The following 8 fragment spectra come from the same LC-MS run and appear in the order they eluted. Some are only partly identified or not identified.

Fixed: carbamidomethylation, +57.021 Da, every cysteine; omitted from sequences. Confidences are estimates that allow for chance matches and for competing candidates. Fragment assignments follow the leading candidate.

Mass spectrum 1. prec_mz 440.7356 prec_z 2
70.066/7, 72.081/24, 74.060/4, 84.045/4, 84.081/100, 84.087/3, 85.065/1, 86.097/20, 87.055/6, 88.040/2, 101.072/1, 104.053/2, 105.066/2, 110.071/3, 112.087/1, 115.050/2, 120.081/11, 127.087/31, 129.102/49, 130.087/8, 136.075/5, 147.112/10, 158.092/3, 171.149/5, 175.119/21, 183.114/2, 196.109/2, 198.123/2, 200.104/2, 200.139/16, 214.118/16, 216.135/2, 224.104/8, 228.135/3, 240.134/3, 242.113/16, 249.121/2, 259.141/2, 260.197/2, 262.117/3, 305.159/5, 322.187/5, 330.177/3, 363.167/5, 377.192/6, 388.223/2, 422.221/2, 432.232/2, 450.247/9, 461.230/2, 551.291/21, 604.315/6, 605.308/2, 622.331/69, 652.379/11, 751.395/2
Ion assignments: no ion series assigned
Sequence: unknown
Measured neutral mass: 879.457 Da

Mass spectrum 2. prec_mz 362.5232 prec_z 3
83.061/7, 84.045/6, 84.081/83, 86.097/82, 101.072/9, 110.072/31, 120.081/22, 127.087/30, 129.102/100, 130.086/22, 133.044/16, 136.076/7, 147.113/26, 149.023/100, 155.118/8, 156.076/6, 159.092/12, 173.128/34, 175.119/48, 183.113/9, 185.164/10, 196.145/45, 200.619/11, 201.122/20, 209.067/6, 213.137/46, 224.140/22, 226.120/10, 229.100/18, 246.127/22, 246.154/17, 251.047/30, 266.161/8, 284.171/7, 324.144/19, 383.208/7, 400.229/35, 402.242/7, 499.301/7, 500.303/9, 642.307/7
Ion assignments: no ion series assigned
Sequence: unassigned
Measured neutral mass: 1084.548 Da

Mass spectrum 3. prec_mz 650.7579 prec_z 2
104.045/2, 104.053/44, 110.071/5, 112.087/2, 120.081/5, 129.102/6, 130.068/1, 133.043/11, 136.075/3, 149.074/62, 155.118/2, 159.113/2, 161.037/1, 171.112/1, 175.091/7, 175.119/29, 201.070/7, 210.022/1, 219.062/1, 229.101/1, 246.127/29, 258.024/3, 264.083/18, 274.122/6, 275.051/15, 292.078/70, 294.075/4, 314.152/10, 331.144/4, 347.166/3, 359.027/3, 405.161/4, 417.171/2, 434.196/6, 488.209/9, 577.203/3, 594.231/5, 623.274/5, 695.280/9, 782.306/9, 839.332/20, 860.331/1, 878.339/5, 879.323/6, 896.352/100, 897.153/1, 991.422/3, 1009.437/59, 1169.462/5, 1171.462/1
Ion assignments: no ion series assigned
Sequence: no peptide assigned
Measured neutral mass: 1299.501 Da

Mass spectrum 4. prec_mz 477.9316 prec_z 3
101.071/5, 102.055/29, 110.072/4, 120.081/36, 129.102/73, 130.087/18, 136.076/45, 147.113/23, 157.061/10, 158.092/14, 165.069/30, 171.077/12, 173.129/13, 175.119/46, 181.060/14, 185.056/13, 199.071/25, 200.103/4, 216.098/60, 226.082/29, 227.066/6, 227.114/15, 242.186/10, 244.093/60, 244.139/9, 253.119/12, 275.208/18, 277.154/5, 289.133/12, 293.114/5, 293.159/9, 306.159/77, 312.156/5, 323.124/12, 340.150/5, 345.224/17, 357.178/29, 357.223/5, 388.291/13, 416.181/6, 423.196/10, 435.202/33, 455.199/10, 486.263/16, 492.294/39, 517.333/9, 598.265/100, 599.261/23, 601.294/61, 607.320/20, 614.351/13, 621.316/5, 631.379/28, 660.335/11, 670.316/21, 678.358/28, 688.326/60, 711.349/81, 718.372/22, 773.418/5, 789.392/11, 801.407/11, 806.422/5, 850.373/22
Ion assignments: no ion series assigned
Sequence: unknown
Measured neutral mass: 1430.773 Da

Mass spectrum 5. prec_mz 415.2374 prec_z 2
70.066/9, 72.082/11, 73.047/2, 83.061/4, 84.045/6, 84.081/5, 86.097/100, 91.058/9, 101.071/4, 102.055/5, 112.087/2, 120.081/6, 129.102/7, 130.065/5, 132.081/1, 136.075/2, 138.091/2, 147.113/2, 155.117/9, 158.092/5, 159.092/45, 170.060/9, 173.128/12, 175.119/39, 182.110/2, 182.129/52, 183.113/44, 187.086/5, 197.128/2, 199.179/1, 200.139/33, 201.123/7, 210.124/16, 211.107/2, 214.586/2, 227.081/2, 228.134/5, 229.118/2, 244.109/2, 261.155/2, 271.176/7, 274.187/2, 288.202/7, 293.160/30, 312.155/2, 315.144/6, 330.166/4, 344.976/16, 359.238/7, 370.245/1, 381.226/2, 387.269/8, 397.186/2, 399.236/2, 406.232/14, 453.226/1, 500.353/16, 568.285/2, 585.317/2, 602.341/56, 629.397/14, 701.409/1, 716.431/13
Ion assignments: y1 (175.12), y2 (288.20), y3 (359.24), y5 (602.34), y6 (701.41), b2 (228.13), y1-NH3 (158.09), y2-NH3 (271.18), y4-NH3 (399.24), y5-NH3 (585.32), y5-NH3²⁺ (293.16), b2-H2O (210.12), b2-NH3 (211.11), b3-NH3 (397.19), b4-H2O (453.23), a1 (101.07), a2 (200.14), parent-H2O²⁺ (406.23), int WG (244.11), int WGA (315.14), immonium V (72.08), immonium Q-NH3 (84.05), immonium L/I (86.10), immonium R-NH3 (112.09), immonium W (159.09)
Sequence: QVWGALR
Confidence: fairly confident, 85%
Intensity explained: 58%
Backbone bonds with an ion: 5 of 6
Measured neutral mass: 828.460 Da
Likely interfering peptide: LSEILVR, 2+, precursor 415.26. Ions: b2 (201.12), y2 (274.19), b3 (330.17), y3 (387.27), y4 (500.35), y5 (629.40), y6 (716.43)

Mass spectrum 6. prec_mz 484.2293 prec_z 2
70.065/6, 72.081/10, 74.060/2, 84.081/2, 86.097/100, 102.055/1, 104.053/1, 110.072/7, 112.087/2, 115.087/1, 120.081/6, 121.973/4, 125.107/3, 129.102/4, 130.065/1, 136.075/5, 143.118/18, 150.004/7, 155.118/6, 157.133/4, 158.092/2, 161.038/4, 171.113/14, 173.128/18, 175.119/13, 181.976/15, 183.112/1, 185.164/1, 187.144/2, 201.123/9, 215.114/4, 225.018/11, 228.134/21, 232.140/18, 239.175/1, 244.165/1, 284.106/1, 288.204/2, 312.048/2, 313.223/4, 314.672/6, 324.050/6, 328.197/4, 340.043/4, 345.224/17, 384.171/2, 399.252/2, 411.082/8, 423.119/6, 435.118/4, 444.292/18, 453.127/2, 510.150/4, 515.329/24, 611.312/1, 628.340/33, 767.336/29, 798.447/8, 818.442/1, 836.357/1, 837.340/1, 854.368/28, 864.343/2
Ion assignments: no ion series assigned
Sequence: unidentified
Measured neutral mass: 966.444 Da

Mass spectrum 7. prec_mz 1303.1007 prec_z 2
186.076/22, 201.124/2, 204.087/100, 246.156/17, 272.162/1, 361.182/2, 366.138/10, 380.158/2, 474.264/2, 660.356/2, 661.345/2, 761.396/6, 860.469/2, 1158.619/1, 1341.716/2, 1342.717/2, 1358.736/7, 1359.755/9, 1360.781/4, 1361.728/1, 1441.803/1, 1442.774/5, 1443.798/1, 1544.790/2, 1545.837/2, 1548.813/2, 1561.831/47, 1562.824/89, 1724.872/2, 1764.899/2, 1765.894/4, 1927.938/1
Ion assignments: no ion series assigned
Sequence: no peptide assigned
Measured neutral mass: 2604.187 Da

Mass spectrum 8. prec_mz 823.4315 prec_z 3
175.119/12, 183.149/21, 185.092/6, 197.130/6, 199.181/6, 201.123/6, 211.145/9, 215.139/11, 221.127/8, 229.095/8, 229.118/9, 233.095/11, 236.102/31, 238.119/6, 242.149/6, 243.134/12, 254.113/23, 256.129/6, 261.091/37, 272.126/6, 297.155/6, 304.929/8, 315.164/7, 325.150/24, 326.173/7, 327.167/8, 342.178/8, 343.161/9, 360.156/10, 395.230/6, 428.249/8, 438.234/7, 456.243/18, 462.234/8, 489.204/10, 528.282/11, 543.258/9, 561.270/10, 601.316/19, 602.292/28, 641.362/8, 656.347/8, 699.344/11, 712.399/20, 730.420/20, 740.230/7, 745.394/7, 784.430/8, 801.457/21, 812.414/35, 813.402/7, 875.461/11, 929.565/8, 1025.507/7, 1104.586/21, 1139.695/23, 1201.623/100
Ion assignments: no ion series assigned
Sequence: no reliable match
Measured neutral mass: 2467.273 Da

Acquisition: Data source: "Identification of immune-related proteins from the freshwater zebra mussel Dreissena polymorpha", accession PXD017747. The sample derives from Dreissena polymorpha. Proteins were subjected to digestion with trypsin. The peptides were measured on Q Exactive HF.